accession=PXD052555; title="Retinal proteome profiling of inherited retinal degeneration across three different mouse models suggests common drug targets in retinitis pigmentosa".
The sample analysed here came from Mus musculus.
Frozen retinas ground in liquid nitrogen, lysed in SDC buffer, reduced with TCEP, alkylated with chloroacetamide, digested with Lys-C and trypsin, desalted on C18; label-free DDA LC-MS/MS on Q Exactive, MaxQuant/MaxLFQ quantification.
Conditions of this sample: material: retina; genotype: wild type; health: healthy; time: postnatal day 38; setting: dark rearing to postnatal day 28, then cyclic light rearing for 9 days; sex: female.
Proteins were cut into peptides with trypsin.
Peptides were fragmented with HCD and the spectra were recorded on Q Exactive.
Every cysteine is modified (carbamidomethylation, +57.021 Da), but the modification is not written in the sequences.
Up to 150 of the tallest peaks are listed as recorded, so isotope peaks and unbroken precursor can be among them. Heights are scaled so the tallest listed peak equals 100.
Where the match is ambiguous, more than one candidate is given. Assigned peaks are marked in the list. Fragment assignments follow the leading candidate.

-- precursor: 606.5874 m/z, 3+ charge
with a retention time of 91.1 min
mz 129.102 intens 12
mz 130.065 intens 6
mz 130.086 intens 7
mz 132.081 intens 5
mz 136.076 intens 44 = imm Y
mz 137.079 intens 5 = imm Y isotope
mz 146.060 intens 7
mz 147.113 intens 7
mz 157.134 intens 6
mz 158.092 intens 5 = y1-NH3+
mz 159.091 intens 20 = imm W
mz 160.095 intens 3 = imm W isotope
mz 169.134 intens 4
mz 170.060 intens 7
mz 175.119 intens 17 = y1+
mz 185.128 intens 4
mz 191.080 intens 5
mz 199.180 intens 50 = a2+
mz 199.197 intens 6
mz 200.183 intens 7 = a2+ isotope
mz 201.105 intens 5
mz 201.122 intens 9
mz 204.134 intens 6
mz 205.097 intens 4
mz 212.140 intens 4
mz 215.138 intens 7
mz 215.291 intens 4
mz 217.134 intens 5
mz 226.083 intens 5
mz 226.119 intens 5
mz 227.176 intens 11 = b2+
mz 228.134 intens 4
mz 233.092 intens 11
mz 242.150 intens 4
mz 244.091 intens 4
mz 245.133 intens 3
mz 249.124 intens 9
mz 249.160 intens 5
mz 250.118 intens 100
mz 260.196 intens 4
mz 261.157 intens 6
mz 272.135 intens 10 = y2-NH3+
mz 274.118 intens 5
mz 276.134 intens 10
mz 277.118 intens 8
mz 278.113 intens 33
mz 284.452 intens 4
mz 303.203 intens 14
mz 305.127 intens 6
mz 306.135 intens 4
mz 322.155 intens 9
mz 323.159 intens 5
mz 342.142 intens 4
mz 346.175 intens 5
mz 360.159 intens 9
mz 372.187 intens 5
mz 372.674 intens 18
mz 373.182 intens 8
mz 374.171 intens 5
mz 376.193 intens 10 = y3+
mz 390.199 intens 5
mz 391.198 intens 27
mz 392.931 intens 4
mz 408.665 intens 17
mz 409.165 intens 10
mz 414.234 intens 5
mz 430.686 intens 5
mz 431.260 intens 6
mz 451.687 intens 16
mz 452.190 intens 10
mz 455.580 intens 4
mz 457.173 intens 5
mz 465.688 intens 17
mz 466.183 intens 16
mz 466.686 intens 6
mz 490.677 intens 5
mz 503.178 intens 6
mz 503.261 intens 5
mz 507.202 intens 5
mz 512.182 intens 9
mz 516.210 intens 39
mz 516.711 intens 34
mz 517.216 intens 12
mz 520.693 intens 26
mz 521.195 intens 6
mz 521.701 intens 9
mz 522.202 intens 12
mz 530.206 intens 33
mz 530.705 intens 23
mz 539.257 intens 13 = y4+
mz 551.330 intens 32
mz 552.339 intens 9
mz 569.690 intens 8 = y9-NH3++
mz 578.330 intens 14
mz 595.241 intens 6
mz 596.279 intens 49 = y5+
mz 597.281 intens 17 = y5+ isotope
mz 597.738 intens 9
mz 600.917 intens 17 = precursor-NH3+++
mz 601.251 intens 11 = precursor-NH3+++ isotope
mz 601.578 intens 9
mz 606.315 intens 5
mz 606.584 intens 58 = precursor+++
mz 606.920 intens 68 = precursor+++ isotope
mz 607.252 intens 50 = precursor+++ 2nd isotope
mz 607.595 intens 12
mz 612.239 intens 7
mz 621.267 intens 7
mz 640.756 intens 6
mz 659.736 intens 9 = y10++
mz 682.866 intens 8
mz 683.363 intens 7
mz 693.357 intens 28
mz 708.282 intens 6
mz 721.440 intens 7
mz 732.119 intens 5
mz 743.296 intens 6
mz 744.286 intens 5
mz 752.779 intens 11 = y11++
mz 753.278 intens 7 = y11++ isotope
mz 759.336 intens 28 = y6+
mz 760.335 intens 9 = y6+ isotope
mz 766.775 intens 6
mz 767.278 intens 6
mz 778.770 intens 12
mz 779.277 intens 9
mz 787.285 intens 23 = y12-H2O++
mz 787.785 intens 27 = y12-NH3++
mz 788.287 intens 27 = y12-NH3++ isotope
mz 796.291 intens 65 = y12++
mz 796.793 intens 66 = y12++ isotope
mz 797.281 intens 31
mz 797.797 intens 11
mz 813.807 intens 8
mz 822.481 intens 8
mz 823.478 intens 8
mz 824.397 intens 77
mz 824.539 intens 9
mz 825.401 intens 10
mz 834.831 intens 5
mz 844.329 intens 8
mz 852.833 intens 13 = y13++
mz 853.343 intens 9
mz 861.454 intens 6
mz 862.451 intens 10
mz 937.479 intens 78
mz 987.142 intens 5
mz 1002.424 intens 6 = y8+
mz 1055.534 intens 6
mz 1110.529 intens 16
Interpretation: LISWYDNEYGYSNR + a calcium ion in place of two protons (+37.947 Da) (site open)
Certainty: very likely, 90%
Also possible: none
Precursor neutral mass: 1816.740 Da